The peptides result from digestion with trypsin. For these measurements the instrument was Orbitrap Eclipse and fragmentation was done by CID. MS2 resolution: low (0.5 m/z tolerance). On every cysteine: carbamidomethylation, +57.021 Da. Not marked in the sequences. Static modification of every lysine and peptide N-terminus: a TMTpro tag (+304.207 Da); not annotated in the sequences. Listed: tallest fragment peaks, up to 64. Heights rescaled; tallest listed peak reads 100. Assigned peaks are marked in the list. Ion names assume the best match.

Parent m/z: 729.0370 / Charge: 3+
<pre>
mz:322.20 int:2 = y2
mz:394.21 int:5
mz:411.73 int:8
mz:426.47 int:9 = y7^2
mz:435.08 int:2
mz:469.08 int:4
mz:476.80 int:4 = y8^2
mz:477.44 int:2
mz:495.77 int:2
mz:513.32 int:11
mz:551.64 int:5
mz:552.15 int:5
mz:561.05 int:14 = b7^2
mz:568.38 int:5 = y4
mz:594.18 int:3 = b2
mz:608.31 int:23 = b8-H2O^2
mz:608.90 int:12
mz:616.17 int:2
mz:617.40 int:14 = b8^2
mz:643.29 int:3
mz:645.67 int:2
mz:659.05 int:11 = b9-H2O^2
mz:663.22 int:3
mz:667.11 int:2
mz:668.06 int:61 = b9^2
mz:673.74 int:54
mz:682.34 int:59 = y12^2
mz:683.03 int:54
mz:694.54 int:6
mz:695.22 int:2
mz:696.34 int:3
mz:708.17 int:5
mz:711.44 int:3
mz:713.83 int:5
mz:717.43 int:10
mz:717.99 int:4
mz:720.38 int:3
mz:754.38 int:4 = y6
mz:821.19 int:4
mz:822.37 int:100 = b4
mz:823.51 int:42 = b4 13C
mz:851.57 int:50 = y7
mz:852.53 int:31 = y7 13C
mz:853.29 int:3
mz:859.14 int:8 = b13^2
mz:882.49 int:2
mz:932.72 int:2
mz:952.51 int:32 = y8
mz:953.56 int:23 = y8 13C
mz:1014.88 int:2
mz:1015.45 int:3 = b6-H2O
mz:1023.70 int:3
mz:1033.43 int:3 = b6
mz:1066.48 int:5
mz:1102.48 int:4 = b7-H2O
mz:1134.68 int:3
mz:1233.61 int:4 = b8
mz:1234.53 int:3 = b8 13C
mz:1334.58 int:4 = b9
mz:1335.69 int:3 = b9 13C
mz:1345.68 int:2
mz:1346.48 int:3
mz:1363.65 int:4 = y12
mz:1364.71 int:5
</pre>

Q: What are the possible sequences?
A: ECEVPNSLTPADVFFR
P(correct): 99%
Could also be: none in contention

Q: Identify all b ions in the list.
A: b2, b4, b6, b7, b8, b9 and b13.

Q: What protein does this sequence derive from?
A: Nuclear pore complex protein Nup133 (Nup133, Q8R0G9), residues 675 to 690.